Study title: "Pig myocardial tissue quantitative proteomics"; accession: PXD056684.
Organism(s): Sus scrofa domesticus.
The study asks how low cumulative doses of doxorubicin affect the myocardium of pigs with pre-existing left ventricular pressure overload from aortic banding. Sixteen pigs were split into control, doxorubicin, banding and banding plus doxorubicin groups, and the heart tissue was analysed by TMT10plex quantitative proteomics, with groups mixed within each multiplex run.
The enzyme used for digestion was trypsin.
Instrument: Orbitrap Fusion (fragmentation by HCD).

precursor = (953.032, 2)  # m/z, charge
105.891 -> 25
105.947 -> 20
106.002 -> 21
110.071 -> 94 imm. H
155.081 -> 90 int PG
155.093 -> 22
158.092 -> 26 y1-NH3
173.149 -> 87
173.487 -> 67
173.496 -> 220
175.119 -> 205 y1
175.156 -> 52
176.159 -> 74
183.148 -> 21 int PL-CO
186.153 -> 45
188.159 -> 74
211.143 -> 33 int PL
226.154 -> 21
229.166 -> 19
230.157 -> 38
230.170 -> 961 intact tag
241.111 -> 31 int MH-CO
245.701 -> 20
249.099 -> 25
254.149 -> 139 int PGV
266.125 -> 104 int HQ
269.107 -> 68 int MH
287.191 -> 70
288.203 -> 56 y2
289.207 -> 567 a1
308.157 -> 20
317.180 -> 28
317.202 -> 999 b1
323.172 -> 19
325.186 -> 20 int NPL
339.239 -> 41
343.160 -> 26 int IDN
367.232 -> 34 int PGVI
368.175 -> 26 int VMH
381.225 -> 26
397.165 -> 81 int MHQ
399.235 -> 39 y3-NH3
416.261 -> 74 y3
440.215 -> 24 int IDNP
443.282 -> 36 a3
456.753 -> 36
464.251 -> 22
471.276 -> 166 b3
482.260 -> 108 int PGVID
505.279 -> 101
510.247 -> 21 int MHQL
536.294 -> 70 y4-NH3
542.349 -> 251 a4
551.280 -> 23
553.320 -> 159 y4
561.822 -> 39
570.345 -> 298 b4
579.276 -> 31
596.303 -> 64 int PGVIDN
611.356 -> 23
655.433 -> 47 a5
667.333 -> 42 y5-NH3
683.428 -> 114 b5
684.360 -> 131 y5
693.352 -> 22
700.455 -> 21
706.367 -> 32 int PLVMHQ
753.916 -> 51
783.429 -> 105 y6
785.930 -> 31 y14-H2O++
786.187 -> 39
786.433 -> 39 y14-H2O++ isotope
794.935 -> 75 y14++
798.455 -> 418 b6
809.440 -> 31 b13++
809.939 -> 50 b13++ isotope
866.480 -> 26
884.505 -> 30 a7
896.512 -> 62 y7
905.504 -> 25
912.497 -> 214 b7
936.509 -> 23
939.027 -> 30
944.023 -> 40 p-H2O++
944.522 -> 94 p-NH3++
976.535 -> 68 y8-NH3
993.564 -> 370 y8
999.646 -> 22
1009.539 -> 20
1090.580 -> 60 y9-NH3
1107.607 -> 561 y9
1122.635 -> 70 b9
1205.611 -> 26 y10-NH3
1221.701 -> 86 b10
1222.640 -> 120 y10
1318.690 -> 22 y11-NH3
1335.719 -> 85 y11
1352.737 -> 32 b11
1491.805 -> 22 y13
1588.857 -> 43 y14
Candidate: [TMT6plex]-SPGVIDNPLVMHQLR, probability 0.99
Mods: a TMT 6/10/11-plex tag on the N-terminus; Calculated mass: 1904.0505 Da; Residues whose order the peaks leave open: none